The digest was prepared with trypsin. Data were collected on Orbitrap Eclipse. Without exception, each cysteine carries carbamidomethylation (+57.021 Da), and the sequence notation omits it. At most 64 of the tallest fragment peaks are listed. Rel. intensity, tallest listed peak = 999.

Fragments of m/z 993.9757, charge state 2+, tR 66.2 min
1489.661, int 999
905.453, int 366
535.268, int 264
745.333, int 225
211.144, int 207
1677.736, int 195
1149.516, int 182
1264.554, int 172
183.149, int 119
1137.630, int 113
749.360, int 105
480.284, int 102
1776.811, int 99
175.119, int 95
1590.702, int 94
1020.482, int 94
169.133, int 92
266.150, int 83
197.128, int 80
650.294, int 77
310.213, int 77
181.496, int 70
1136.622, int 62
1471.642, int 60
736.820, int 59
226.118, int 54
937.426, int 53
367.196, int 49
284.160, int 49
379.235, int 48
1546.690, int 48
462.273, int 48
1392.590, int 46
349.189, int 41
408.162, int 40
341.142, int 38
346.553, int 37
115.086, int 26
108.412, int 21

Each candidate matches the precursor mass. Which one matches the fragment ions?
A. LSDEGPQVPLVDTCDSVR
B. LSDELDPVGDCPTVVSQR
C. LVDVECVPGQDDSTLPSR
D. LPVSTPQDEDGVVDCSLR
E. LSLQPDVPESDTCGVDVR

D, which is LPVSTPQDEDGVVDCSLR.

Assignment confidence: 99%
Identified fragments:
ion	m/z
internal PV-CO	169.133
y(1)	175.119
a(2)	183.149
internal PV	197.128
b(2)	211.144
internal PQ	226.118
internal PVS-H2O	266.150
internal PVS	284.160
b(3)	310.213
b(4)-H2O	379.235
b(5)-H2O	480.284
y(4)	535.268
y(5)	650.294
y(13)-NH3++	736.820
y(13)++	745.333
y(6)	749.360
y(8)	905.453
y(17)++	937.426
y(9)	1020.482
y(10)	1149.516
y(11)	1264.554
y(12)	1392.590
y(13)-H2O	1471.642
y(13)	1489.661
y(14)	1590.702
y(15)	1677.736
y(16)	1776.811